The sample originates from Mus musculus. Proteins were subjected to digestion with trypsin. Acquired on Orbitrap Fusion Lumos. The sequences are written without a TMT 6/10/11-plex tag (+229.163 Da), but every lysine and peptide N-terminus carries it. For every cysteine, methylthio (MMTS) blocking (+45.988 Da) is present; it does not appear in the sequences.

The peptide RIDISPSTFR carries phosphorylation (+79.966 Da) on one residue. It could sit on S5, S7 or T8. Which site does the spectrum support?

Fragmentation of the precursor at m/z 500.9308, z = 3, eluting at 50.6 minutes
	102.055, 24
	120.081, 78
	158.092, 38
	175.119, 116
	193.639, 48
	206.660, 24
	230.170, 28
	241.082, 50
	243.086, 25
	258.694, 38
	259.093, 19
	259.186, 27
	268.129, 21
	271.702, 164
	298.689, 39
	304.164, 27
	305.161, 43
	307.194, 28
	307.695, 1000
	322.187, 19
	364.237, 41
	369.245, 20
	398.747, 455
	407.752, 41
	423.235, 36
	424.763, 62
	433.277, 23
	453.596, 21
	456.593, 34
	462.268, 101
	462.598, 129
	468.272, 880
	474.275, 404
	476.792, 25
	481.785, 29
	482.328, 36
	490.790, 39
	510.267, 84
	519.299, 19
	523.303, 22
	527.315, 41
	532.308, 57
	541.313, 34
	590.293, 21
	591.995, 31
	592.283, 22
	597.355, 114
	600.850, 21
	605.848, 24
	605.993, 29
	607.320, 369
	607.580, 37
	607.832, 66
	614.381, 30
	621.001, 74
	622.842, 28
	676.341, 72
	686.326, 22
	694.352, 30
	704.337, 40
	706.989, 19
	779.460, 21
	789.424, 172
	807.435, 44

Fits S5, not S7: y5++ at 304.164, y4 at 510.267 and y5 at 607.320. The evidence from y3 at 423.235, y4 at 510.267 and y5 at 607.320 fits S5 and not T8. The modification sits at S5, so the peptide is RIDIS(ph)PSTFR.

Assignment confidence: almost certain
Fragment assignments:
y1	175.119
y2	322.187
y3	423.235
y4	510.267
y5	607.320
y5++	304.164
b1++	193.639
b3	614.381
b3++	307.695
b4++	364.237
y1-NH3	158.092
y2-NH3	305.161
y6-H3PO4	676.341
y7-H3PO4	789.424
b2-NH3	482.328
b3-NH3	597.355
b3-H2O++	298.689
b5-H3PO4++	398.747
b7-H3PO4++	490.790
b8-H3PO4++	541.313
precursor-H3PO4+++	468.272
Imm-F	120.081
whole tag	230.170